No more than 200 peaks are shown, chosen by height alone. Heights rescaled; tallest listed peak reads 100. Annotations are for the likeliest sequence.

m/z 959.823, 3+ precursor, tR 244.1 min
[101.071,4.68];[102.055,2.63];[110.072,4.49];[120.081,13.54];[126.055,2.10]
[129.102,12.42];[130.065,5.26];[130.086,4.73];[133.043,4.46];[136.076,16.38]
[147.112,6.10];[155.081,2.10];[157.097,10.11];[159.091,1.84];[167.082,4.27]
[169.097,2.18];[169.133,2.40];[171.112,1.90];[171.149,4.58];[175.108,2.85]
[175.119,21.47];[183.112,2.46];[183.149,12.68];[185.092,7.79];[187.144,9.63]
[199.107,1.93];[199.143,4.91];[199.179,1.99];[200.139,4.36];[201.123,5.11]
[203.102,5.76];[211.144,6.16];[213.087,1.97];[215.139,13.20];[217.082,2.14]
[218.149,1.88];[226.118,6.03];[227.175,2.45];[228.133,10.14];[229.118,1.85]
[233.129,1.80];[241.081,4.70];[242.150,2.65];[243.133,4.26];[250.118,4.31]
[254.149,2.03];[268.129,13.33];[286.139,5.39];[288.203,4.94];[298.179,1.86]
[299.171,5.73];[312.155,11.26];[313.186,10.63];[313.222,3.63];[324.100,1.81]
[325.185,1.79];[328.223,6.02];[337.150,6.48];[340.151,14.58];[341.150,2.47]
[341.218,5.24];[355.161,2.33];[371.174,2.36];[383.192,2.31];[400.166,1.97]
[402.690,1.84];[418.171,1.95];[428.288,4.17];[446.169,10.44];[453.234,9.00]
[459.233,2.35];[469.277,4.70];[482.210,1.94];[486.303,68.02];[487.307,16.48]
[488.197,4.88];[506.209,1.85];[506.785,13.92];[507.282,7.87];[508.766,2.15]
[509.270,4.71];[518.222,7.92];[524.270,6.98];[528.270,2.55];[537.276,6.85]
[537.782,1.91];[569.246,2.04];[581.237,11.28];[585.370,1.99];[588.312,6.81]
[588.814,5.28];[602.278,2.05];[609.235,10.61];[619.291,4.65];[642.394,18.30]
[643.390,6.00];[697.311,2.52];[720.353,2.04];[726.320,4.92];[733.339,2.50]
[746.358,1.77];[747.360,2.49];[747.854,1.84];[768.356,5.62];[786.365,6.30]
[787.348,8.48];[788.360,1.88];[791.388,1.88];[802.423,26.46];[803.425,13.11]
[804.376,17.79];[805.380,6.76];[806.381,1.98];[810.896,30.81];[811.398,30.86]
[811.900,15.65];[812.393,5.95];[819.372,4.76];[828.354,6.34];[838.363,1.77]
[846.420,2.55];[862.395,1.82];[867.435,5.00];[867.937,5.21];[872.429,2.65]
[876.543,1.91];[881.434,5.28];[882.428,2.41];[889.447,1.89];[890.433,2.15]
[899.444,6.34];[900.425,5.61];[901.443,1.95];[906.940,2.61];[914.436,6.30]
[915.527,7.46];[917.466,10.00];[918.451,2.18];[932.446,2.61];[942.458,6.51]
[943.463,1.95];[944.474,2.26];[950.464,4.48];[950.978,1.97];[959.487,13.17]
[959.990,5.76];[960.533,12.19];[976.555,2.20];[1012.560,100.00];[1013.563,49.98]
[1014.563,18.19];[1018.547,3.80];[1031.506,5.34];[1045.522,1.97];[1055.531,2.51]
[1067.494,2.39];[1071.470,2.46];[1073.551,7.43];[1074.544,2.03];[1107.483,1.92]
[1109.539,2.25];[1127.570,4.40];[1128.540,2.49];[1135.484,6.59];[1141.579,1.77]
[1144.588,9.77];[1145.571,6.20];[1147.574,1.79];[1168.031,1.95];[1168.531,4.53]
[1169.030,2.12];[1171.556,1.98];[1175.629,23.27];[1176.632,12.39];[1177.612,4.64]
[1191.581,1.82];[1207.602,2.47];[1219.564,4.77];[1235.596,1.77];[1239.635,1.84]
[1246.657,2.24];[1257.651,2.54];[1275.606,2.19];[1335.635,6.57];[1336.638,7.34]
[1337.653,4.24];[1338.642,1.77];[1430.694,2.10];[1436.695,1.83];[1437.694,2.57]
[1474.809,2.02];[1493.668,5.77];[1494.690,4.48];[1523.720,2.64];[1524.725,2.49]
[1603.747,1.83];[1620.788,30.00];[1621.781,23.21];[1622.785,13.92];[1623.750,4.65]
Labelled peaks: y1 +R = 175.119, y2 +I = 288.203, y4 +PT = 486.303, y5 +V = 585.370, y6 +G = 642.394, y7 +C(cam) = 802.423, y9 +PI = 1012.560, y9(2+) = 506.785, y10 +Y = 1175.629, y10(2+) = 588.312, y11 +C(cam) = 1335.635, y12 +T = 1436.695, y13 +S = 1523.720, y14 +P = 1620.788, y14(2+) = 810.896, y15(2+) +I = 867.435, b2 +TT = 203.102, b5 +SSE = 506.209, b6 +I = 619.291, b7 +N = 733.339, b8 +A = 804.376, b9 +I = 917.466, b11 +VG = 1073.551, b12 +A = 1144.588, b13 +I = 1257.651, y4-NH3 = 469.277, y6-NH3(2+) = 313.186, y14-NH3 = 1603.747, y22-H2O(2+) = 1177.612, b2-H2O = 185.092, b5-H2O = 488.197, b8-H2O = 786.365, b8-NH3 = 787.348, b9-H2O = 899.444, b9-NH3 = 900.425, b11-H2O = 1055.531, b12-NH3 = 1127.570, b13-H2O = 1239.635, a2 = 175.108, internal-VG-CO = 129.102, internal-VG = 157.097, internal-PT-CO = 171.112, internal-IP-CO = 183.149, internal-TI-CO = 187.144, internal-PT = 199.107, internal-IN-CO = 200.139, internal-IP = 211.144, internal-TI = 215.139, internal-SE = 217.082, internal-IN = 228.133, internal-GAI = 242.150, internal-EI = 243.133, internal-GVP = 254.149, internal-PST-H2O = 268.129, internal-PST = 286.139, internal-IPS = 298.179, internal-INA = 299.171, internal-C(cam)Y = 324.100, internal-AIVG = 341.218, internal-PIC(cam) = 371.174, internal-PSTC(cam) = 446.169, internal-PSTC(cam)Y = 609.235, imm E = 102.055, imm C(cam) = 133.043, imm Y = 136.076, y4 13C = 487.307, y10(2+) 13C = 588.814, y7 13C = 803.425, b8 13C = 805.380, b8 13C2 = 806.381, y14(2+) 13C = 811.398, y14(2+) 13C2 = 811.900, y15(2+) 13C = 867.937, y9 13C = 1013.563, y9 13C2 = 1014.563, y10 13C = 1176.632, y11 13C = 1336.638, y11 13C2 = 1337.653, y12 13C = 1437.694, y13 13C = 1524.725, y14 13C = 1621.781, y14 13C2 = 1622.785
Possible sequences:
#1 TTSSEINAIVGAIPSTC(cam)YPIC(cam)GVPTIR (confidence 99%)
Mods: carbamidomethylation on C17 and carbamidomethylation on C21
Formula: C124H205N33O41S2
Monoisotopic mass: 2876.4412 Da
Explained intensity: 66%
Backbone bonds with an ion: 20 of 26
Source protein: EF-hand domain-containing family member B (EFHB, Q8N7U6)
Residues: 700-726
Neutral mass: 2876.447 Da

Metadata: Derived from Homo sapiens. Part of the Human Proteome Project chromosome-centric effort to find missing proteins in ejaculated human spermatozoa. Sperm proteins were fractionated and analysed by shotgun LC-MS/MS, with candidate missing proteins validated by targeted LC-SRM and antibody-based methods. Sample conditions: material: ejaculated spermatozoa. Cleaved with trypsin. Fragmentation was done with HCD.